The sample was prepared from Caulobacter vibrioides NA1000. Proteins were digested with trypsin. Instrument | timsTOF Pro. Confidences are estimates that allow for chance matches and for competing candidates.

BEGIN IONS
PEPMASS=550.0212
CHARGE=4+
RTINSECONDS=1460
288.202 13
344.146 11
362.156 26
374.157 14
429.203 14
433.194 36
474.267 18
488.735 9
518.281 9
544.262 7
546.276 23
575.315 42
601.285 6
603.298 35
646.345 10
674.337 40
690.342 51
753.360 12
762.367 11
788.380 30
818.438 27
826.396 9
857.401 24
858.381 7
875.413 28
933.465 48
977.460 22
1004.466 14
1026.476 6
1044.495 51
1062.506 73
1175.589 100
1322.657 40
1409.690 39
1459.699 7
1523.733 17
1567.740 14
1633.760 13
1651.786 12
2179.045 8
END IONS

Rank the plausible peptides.
SHHALGANSFIEDKDTGELR
Estimated confidence: 98%
Also possible: -

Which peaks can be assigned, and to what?
288.202,y2
344.146,b3-H2O
362.156,b3
429.203,b9-H2O++
433.194,b4
474.267,y4
518.281,a5
546.276,b5
575.315,y5
603.298,b6
646.345,a7
674.337,b7
690.342,y6
753.360,y13-H2O++
762.367,y13++
788.380,b8
818.438,y7
826.396,y15++
857.401,b9-H2O
858.381,b9-NH3
875.413,b9
933.465,y8
1004.466,b10-H2O
1044.495,y9-H2O
1062.506,y9
1175.589,y10
1322.657,y11
1409.690,y12
1523.733,y13
1651.786,y15